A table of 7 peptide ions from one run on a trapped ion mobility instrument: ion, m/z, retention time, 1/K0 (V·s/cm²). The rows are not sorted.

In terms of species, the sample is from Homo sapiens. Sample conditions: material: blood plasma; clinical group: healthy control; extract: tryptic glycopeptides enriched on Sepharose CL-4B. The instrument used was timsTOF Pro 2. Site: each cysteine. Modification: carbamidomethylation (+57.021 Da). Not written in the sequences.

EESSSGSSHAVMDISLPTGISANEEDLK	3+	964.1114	16.7	1.003
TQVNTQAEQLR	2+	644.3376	8.2	0.921
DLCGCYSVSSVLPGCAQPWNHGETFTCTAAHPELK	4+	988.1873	17.1	1.060
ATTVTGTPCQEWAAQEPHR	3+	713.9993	11.2	0.935
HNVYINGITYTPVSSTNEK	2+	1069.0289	13.4	1.138
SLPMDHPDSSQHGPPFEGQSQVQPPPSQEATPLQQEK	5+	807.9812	13.1	0.943
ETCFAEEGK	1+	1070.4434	7.1	1.435